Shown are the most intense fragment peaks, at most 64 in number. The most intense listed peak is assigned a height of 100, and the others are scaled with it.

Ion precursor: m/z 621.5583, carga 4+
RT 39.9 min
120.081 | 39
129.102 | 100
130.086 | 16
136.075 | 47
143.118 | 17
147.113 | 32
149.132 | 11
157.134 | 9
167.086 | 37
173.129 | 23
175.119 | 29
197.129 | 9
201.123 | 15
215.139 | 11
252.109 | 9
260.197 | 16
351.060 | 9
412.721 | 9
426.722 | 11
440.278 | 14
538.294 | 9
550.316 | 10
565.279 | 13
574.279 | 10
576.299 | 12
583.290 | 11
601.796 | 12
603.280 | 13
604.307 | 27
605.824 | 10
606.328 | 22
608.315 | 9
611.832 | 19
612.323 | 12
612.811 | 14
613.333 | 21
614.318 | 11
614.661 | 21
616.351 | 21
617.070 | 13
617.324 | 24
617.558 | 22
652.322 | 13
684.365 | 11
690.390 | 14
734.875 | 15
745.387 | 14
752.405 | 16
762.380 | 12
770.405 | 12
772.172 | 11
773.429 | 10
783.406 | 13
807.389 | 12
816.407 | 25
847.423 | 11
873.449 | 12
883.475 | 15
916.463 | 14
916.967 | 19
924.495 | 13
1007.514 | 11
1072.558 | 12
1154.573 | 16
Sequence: HNGTGGKSIYGEKFEDENFILK - 0.90
Modifications: none
Calculated monoisotopic mass: 2482.2129 Da
Mass error: -3.5 ppm
Intensity explained: 40%
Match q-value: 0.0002
Organism: Homo sapiens
Measured neutral mass: 2482.204 Da
Peak annotations: 129.102 y1-H2O, 136.075 Y immonium, 120.081 F immonium, 147.113 y1, 816.407 y13 2+, 617.324 parent-H2O 4+ M+1, 916.967 y15 2+ M+1, 260.197 y2, 130.086 y1-NH3, 1154.573 y9, 734.875 y12 2+, 916.463 y15 2+, 652.322 b7, 617.070 parent-H2O 4+, 807.389 y13-H2O 2+, 426.722 b9 2+, 1007.514 y8, 574.279 b16 3+, 252.109 b2

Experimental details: Species of origin: Homo sapiens. The protease used was trypsin. The fragmentation method was HCD, and the measurements were made on Orbitrap Fusion Lumos.